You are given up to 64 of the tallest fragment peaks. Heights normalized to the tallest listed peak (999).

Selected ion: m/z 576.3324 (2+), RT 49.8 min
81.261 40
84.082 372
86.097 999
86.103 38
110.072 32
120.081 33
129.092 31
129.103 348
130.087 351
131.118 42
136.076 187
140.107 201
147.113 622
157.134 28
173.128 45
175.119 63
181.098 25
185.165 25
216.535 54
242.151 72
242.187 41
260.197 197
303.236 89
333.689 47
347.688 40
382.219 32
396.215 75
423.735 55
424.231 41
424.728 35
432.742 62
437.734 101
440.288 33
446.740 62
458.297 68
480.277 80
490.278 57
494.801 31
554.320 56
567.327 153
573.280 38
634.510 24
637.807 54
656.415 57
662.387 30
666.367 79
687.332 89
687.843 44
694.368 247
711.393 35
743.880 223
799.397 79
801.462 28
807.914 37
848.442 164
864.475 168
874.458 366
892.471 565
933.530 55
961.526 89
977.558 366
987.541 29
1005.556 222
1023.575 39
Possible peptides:
- YGIRGFPTIK [confident]
Modified residues: none; Elemental formula: C55H86N14O13; Precursor mass error: +0.3 ppm; Matched intensity: 72%; Protein match: Protein disulfide-isomerase A6 (PDIA6, Q15084); Position in protein: 232-241; Taxon: Homo sapiens
Fragment assignments:
84.082,immonium K-NH3
86.097,immonium L/I
120.081,immonium F
129.103,y1-H2O
130.087,y1-NH3
136.076,immonium Y
147.113,y1
242.187,y2-H2O
260.197,y2
347.688,b6++
396.215,b7++
437.734,b8-H2O++
440.288,y4-H2O
446.740,b8++
458.297,y4
490.278,b4
494.801,y9++
567.327,precursor-H2O++
662.387,y6
694.368,b6
801.462,y7-NH3
864.475,a8
874.458,b8-H2O
892.471,b8
977.558,a9
987.541,b9-H2O
1005.556,b9

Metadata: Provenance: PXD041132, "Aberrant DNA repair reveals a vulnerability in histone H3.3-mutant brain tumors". Organism(s): Homo sapiens. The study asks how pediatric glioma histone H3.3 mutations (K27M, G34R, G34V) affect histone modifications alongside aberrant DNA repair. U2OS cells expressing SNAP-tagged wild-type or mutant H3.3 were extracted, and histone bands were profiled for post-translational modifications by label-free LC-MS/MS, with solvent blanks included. Recorded for this sample: strain: U2OS; material: cells (histone gel bands from total extract). The protease here was trypsin. Precursors were fragmented using HCD; instrument: Q Exactive HF.